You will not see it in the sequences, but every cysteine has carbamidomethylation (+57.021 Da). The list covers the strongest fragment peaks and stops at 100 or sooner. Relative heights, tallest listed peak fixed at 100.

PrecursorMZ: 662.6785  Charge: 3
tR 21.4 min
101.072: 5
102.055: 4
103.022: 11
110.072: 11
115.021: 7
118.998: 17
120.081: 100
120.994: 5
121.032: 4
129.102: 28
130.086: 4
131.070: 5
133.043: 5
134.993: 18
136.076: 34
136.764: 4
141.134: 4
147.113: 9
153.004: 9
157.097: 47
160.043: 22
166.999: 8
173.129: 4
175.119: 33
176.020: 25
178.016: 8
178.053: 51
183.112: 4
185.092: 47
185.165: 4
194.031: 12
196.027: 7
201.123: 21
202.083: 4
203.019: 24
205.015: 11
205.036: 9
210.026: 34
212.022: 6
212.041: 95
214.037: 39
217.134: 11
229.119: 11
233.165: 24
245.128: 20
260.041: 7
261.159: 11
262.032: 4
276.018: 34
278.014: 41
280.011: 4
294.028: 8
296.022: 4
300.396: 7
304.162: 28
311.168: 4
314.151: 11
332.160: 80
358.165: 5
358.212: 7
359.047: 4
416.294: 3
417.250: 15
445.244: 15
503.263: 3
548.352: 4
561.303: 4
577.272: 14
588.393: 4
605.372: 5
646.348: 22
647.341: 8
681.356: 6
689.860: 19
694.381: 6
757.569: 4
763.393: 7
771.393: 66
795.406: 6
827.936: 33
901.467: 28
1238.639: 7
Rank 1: SPFIYSPIIAHNRGEER
ID confidence: 0.90
Modified residues: none | Molecular formula: C89H136N26O26 | Explained intensity: 48% | Backbone bonds with an ion: 7 of 16 | Species: Mus musculus | Residues whose order the peaks leave open: S1-P2, P7-E15
Interpreted peaks:
- 102.055: Imm-E
- 110.072: Imm-H
- 120.081: Imm-F
- 136.076: Imm-Y
- 157.097: a2
- 175.119: y1
- 185.092: b2
- 217.134: int PF-CO
- 233.165: int FI-CO
- 245.128: int PF
- 261.159: int FI
- 304.162: y2
- 314.151: b3-H2O
- 332.160: b3
- 358.212: int PFI
- 417.250: a4
- 445.244: b4
- 646.348: y11++
- 681.356: y12-NH3++
- 689.860: y12++
- 771.393: y13++
- 827.936: y14++
- 901.467: y15++

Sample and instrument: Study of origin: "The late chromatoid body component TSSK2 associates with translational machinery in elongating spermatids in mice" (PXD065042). The sample was prepared from Mus musculus. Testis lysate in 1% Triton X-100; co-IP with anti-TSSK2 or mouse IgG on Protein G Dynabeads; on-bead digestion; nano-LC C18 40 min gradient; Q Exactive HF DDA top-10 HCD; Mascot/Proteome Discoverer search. Experimental condition: strain: C57BL/6; material: testis lysate; treatment: anti-TSSK2 immunoprecipitation; extract: co-immunoprecipitation on Protein G beads. enzyme=trypsin. MS instrument: Q Exactive HF | fragmentation: HCD.